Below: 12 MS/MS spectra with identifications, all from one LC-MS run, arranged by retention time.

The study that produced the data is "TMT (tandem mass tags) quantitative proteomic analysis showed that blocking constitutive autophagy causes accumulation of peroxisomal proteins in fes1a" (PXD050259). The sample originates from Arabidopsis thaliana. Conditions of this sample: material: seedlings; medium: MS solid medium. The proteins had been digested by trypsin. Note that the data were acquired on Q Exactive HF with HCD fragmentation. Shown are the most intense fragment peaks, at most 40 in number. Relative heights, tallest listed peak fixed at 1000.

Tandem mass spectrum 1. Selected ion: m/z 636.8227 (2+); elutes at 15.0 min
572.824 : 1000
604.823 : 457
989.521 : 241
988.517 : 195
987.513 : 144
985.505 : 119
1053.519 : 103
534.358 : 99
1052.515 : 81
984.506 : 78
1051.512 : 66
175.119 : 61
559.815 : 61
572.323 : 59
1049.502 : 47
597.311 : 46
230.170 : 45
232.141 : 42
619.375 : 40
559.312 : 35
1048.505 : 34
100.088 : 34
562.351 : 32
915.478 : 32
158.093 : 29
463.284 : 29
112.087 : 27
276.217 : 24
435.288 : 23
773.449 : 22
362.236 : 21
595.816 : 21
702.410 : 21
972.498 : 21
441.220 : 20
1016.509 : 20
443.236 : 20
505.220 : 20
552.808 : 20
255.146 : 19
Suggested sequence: (tmtpro)-GTVGM(ox)AGM(ox)GR (high)
Modified residues: a TMTpro tag on the N-terminus, oxidation on M5 and oxidation on M8; Bond coverage: 6 of 9; Precursor neutral mass: 1271.631 Da
Labelled peaks: 112.087 is R-17 immonium, 158.093 is y1-17, 175.119 is y1, 232.141 is y2, 362.236 is b1, 435.288 is a2, 443.236 is y5-64, 463.284 is b2, 534.358 is a3, 562.351 is b3, 604.823 is p-64^2+, 619.375 is b4, 702.410 is b5-64, 773.449 is b6-64

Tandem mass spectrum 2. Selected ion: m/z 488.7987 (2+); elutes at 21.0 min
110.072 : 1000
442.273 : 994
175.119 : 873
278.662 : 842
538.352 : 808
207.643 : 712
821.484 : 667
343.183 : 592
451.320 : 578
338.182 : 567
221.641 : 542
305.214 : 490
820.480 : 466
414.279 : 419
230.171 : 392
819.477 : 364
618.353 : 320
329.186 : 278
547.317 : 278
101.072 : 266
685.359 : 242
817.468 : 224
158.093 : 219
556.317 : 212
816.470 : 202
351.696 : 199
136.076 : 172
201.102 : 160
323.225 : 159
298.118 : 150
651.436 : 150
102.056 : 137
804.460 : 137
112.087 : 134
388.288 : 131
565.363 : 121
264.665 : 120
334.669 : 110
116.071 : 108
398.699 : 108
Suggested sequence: (tmtpro)-GANALAR (high)
Modified residues: a TMTpro tag on the N-terminus; Bond coverage: 3 of 6; Precursor neutral mass: 975.583 Da
Labelled peaks: 112.087 is R-17 immonium, 158.093 is y1-17, 175.119 is y1, 305.214 is tag ion, 547.317 is b3, 618.353 is b4

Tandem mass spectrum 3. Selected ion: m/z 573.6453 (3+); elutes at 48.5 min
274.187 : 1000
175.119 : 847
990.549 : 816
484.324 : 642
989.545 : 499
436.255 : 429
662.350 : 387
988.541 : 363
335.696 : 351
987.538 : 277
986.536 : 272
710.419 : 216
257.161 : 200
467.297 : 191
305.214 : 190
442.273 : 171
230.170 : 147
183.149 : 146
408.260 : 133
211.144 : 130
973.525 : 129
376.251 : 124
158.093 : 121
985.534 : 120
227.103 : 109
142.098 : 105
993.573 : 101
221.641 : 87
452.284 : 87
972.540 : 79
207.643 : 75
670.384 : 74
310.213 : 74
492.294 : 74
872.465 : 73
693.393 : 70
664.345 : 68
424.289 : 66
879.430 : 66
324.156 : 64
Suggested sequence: (tmtpro)-HLDVAGGTGDVAFR (high)
Modified residues: a TMTpro tag on the N-terminus; Bond coverage: 6 of 13; Precursor neutral mass: 1717.914 Da
Labelled peaks: 158.093 is y1-17, 175.119 is y1, 221.641 is b1^2+, 305.214 is tag ion, 335.696 is b3^2+, 442.273 is b1, 492.294 is y4, 664.345 is y6, 670.384 is b3, 879.430 is y9

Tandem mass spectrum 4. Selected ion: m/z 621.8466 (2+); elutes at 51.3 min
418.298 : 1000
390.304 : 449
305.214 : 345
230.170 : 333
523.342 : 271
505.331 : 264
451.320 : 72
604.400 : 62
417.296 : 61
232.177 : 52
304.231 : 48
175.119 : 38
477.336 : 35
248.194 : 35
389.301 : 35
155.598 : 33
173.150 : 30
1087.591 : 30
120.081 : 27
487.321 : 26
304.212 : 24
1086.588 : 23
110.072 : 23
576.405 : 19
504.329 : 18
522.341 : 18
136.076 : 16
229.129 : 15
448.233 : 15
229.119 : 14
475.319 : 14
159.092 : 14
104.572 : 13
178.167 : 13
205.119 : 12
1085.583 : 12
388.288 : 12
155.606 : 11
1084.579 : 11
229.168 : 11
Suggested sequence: (tmtpro)-VYVEAMAR (high)
Modified residues: a TMTpro tag on the N-terminus; Bond coverage: 2 of 7; Precursor neutral mass: 1241.679 Da
Labelled peaks: 136.076 is Y immonium, 175.119 is y1, 229.129 is y2-17, 305.214 is tag ion, 448.233 is y4

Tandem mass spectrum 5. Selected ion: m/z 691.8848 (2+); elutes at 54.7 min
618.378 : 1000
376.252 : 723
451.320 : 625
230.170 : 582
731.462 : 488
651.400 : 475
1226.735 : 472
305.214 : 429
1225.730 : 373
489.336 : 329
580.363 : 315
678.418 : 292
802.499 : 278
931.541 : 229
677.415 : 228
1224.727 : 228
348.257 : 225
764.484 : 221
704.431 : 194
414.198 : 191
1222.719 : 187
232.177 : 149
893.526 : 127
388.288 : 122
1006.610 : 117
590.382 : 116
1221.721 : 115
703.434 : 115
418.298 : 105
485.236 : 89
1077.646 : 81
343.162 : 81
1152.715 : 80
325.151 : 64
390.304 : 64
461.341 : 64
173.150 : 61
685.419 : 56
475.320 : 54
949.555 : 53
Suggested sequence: (ac)-ATQAAAAASFK(tmtpro) (high)
Modified residues: acetylation on the N-terminus and a TMTpro tag on K11; Bond coverage: 5 of 10; Precursor neutral mass: 1381.755 Da
Labelled peaks: 305.214 is tag ion, 325.151 is b3-18, 343.162 is b3, 414.198 is b4, 451.320 is y1, 485.236 is b5, 685.419 is y3

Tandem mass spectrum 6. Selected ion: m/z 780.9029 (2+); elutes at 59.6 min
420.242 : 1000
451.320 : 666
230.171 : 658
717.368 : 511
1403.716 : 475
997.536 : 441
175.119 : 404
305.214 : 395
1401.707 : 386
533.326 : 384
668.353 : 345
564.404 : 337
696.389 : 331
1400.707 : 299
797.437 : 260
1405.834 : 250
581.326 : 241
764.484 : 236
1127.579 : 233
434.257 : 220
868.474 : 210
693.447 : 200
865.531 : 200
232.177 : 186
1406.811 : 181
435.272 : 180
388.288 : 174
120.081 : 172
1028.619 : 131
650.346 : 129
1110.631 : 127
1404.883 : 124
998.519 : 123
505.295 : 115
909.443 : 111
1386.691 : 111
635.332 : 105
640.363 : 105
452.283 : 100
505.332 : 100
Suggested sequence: (tmtpro)-EAFSGGGSEFLR (high)
Modified residues: a TMTpro tag on the N-terminus; Bond coverage: 5 of 11; Precursor neutral mass: 1559.791 Da
Labelled peaks: 120.081 is F immonium, 175.119 is y1, 305.214 is tag ion, 434.257 is b1, 435.272 is y3, 505.295 is b2, 909.443 is y9, 1386.691 is b11
Further peaks fit a co-eluting peptide: (tmtpro)-DIYTAELK(tmtpro)/2 at m/z 780.96, with 451.320 is y1, 533.326 is b2, 564.404 is y2, 693.447 is y3, 696.389 is b3, 764.484 is y4, 797.437 is b4, 865.531 is y5, 868.474 is b5

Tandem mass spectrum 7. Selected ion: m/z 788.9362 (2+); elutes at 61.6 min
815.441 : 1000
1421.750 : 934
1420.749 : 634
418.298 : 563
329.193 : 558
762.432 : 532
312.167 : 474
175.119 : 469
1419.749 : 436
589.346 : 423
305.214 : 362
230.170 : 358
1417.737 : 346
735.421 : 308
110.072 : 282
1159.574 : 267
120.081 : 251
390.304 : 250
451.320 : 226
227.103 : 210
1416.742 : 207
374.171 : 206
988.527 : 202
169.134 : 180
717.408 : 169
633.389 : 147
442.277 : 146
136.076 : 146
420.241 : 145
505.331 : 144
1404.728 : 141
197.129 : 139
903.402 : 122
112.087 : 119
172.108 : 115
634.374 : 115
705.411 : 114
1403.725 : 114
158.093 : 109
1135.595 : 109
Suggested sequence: (tmtpro)-LSQEPEFLPGR (very high)
Modified residues: a TMTpro tag on the N-terminus; Bond coverage: 8 of 10; Precursor neutral mass: 1575.858 Da
Labelled peaks: 112.087 is R-17 immonium, 120.081 is F immonium, 158.093 is y1-17, 175.119 is y1, 227.103 is EP internal, 305.214 is tag ion, 312.167 is y3-17, 329.193 is y3, 374.171 is PEF internal, 390.304 is a1, 418.298 is b1, 442.277 is y4, 505.331 is b2, 589.346 is y5, 633.389 is b3, 762.432 is b4, 815.441 is y7, 988.527 is b6, 1135.595 is b7, 1159.574 is y10

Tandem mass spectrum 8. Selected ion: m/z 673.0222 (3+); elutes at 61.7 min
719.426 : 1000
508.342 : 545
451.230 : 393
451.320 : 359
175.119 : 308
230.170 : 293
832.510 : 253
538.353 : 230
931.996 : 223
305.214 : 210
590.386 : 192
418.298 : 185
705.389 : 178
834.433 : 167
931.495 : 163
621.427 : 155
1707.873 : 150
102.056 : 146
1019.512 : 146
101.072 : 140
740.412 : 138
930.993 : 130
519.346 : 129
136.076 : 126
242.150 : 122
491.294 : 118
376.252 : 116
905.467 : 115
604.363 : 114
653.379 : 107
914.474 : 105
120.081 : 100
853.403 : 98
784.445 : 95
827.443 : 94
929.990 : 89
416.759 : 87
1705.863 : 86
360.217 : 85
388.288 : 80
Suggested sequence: (tmtpro)-WVDEAGGM(ox)ETLGK(tmtpro) (very high)
Modified residues: a TMTpro tag on the N-terminus, oxidation on M8 and a TMTpro tag on K13; Bond coverage: 8 of 12; Precursor neutral mass: 2016.045 Da
Labelled peaks: 102.056 is E immonium, 305.214 is tag ion, 451.320 is y1, 491.294 is b1, 508.342 is y2, 621.427 is y3, 705.389 is b3, 834.433 is b4, 905.467 is b5, 1019.512 is b7
Further peaks fit a co-eluting peptide: (tmtpro)-ITAELQAASSSDSK(tmtpro)/3 at m/z 672.71, with 519.346 is b2, 538.353 is y2, 590.386 is b3, 653.379 is y3, 719.426 is b4, 740.412 is y4, 827.443 is y5, 832.510 is b5, 914.474 is y6

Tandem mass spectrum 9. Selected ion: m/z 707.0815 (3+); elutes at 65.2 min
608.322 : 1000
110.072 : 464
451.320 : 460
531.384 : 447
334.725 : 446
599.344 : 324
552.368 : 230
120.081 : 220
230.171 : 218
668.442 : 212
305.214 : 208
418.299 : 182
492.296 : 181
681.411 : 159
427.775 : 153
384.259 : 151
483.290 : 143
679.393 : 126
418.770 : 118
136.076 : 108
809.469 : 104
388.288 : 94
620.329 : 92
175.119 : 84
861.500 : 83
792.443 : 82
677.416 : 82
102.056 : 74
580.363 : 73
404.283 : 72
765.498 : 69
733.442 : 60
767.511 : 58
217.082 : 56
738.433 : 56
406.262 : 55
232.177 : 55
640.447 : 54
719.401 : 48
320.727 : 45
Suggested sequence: (tmtpro)-LLHVSEVDIQETK(tmtpro) (very high)
Modified residues: a TMTpro tag on the N-terminus and a TMTpro tag on K13; Bond coverage: 11 of 12; Precursor neutral mass: 2118.223 Da
Labelled peaks: 102.056 is E immonium, 110.072 is H immonium, 217.082 is SE internal, 305.214 is tag ion, 334.725 is b3^2+, 384.259 is b4^2+, 418.299 is b1, 418.770 is b5-18^2+, 427.775 is b5^2+, 451.320 is y1, 483.290 is b6-18^2+, 492.296 is b6^2+, 531.384 is b2, 552.368 is y2, 599.344 is b8^2+, 640.447 is a3, 668.442 is b3, 681.411 is y3, 767.511 is b4, 792.443 is y4-17, 809.469 is y4

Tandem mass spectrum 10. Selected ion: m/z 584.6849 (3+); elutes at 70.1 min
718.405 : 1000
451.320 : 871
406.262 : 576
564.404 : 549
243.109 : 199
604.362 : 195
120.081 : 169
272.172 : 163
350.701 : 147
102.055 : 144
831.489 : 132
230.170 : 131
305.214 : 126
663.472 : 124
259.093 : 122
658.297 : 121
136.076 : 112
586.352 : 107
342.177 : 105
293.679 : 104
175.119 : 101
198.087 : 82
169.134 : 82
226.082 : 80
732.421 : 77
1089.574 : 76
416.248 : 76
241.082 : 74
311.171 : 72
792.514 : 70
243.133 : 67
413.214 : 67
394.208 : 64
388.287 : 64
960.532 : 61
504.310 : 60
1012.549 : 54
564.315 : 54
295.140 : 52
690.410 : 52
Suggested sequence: (tmtpro)-TPTNIEEVLK(tmtpro) (very high)
Modified residues: a TMTpro tag on the N-terminus and a TMTpro tag on K10; Bond coverage: 8 of 9; Precursor neutral mass: 1751.033 Da
Labelled peaks: 102.055 is E immonium, 241.082 is EE-18 internal, 243.133 is IE internal, 259.093 is EE internal, 305.214 is tag ion, 406.262 is b1, 451.320 is y1, 564.404 is y2, 586.352 is b3-18, 604.362 is b3, 663.472 is y3, 690.410 is a4, 718.405 is b4, 792.514 is y4, 831.489 is b5, 960.532 is b6, 1089.574 is b7

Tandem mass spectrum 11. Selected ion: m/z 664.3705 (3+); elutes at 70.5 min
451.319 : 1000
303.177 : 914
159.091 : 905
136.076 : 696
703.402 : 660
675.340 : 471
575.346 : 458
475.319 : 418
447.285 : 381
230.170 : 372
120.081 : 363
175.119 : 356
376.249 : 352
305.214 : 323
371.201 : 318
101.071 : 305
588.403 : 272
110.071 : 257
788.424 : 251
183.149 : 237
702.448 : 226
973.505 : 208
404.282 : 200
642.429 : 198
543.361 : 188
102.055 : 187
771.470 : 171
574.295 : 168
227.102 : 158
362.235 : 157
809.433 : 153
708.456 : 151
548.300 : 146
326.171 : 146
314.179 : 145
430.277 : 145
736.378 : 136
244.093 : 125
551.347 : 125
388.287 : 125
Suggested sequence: (tmtpro)-GIINM(ox)ENQEVIALAR (very high)
Modified residues: a TMTpro tag on the N-terminus and oxidation on M5; Bond coverage: 9 of 14; Precursor neutral mass: 1990.090 Da
Labelled peaks: 101.071 is Q immonium, 102.055 is E immonium, 175.119 is y1, 305.214 is tag ion, 362.235 is b1, 430.277 is y4, 475.319 is b2, 543.361 is y5, 588.403 is b3, 642.429 is y6, 702.448 is b4, 771.470 is y7

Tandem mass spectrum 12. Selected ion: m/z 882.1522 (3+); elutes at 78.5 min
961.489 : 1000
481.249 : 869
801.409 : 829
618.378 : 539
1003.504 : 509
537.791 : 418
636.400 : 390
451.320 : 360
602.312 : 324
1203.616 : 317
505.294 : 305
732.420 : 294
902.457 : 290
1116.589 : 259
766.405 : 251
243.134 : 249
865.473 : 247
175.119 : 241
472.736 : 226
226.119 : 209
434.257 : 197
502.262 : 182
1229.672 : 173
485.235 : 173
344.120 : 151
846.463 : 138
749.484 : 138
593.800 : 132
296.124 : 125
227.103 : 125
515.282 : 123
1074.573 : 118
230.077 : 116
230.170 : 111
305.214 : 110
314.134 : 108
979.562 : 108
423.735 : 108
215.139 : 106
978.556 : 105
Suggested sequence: (tmtpro)-EALNNDIELVLLTTPTTPTER (very high)
Modified residues: a TMTpro tag on the N-terminus; Bond coverage: 15 of 20; Precursor neutral mass: 2643.435 Da
Labelled peaks: 175.119 is y1, 215.139 is LT internal, 230.077 is ND internal, 243.134 is IE internal, 305.214 is tag ion, 344.120 is NND internal, 434.257 is b1, 485.235 is y4-17, 502.262 is y4, 505.294 is b2, 618.378 is b3, 732.420 is b4, 801.409 is y7, 846.463 is b5, 902.457 is y8, 961.489 is b6, 1003.504 is y9, 1074.573 is b7, 1116.589 is y10, 1203.616 is b8, 1229.672 is y11